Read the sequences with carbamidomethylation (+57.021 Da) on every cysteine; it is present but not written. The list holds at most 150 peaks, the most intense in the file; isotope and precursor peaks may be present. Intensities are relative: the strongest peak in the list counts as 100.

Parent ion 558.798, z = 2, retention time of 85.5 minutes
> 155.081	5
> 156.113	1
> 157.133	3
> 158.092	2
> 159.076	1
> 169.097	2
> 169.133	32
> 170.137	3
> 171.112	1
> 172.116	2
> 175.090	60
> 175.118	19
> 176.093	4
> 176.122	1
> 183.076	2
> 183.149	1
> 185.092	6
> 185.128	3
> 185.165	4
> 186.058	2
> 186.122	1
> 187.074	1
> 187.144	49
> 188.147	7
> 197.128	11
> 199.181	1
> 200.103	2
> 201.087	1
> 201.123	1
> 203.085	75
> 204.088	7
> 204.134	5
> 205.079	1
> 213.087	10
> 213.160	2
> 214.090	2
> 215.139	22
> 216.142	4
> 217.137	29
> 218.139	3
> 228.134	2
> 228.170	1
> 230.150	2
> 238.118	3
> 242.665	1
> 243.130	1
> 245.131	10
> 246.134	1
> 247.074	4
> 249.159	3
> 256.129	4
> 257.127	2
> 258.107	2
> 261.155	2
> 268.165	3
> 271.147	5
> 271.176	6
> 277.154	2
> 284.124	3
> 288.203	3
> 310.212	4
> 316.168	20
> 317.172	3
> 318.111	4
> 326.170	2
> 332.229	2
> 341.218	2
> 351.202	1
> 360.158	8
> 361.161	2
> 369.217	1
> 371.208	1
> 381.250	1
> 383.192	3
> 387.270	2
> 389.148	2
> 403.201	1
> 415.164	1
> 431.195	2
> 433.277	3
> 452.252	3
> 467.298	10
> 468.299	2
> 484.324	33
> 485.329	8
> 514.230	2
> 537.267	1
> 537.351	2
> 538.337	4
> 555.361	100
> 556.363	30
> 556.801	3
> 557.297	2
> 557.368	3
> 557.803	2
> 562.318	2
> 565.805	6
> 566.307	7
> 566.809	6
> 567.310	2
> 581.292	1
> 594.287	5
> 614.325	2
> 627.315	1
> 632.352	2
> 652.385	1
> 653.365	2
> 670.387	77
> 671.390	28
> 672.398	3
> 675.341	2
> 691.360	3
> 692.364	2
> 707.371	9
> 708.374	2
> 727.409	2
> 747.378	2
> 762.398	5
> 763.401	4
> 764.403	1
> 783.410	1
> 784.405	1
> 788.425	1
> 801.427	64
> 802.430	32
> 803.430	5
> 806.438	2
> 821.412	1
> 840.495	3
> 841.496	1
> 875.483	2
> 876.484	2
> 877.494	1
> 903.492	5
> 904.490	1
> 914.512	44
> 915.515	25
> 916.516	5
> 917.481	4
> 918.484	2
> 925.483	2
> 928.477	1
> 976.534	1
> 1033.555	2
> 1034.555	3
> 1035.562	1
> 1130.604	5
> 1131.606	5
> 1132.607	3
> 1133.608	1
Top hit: AMLMDAPVIR (prob. 99%)
PTMs: none | Matched intensity: 72% | Cleavages seen: 8 of 9 | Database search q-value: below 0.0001 | Protein: Xanthine dehydrogenase family protein, large subunit (SPOA0414, Q5LKG7) | Precursor neutral mass: 1115.581 Da | Order not shown by the fragments: A1-M2
Peak annotations:
ion	m/z
y1-NH3	158.092
internal AP	169.097
internal PV-CO	169.133
internal PV-CO iso1	170.137
a2	175.090
y1	175.118
a2 iso1	176.093
y1 iso1	176.122
internal VI-CO	185.165
internal PV	197.128
b2	203.085
b2 iso1	204.088
internal VI	213.160
internal ML-CO	217.137
internal ML-CO iso1	218.139
internal ML	245.131
internal ML iso1	246.134
internal MD	247.074
internal APV	268.165
y2-NH3	271.176
internal DAP	284.124
y2	288.203
internal PVI	310.212
b3	316.168
b3 iso1	317.172
internal MDA	318.111
internal LMD	360.158
internal LMD iso1	361.161
internal APVI	381.250
internal DAPV	383.192
y3	387.270
internal MDAP	415.164
internal LMDA	431.195
y4-NH3	467.298
y4-NH3 iso1	468.299
y4	484.324
y4 iso1	485.329
y5-NH3	538.337
y5	555.361
y5 iso1	556.363
y5 iso2	557.368
y6-NH3	653.365
y6	670.387
y6 iso1	671.390
y6 iso2	672.398
y7-H2O	783.410
y7-NH3	784.405
y7	801.427
y7 iso1	802.430
y7 iso2	803.430
y8	914.512
y8 iso1	915.515
y8 iso2	916.516
Probable second peptide in the scan: TLLPDPGTLAEETKGK, charge 3, m/z 557.30; its peaks: y2 204.134, b2 215.139, y3 332.229, y4 433.277, y5 562.318, y6 691.360, y7 762.398, y8 875.483, y9 976.534, y10 1033.555, y11 1130.604

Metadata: Species listed for the study: Alteromonas macleodii and Ruegeria pomeroyi DSS-3. Sample details: strain: DSS-3; material: cells; medium: glucose + acetate. The digest was prepared with trypsin. The data come from Orbitrap Fusion.